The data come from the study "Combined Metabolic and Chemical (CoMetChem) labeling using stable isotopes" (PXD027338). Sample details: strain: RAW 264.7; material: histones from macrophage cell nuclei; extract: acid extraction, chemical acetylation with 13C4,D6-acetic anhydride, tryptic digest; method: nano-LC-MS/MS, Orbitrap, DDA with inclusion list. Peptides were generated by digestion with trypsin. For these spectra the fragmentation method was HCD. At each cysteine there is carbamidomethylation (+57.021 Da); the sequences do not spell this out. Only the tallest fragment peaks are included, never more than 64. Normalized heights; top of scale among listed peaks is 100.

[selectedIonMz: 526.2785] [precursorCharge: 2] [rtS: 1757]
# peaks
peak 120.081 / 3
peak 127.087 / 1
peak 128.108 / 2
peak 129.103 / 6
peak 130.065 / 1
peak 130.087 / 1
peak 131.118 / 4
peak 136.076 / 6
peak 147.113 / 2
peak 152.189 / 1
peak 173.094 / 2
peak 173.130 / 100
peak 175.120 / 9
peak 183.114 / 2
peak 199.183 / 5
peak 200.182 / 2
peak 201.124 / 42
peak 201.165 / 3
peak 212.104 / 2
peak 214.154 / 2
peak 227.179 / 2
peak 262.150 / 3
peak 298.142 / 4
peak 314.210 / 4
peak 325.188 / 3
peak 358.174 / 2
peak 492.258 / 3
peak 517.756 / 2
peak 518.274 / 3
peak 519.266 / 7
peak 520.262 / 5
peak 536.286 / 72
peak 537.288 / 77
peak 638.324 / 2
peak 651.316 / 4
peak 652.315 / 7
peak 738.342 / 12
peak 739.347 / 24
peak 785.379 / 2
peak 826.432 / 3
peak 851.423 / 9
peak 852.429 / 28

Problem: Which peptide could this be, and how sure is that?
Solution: SLLSDPTYR
How sure: 99%

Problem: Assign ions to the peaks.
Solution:
175.120 y1
536.286 y4
651.316 y5
738.342 y6
851.423 y7
201.124 b2
314.210 b3
518.274 y4-H2O
183.114 b2-H2O
173.130 a2
136.076 immonium Y

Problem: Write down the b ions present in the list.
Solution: b2 and b3.

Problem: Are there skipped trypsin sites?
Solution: The peptide contains none.

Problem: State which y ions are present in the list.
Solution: y1, y4, y5, y6 and y7.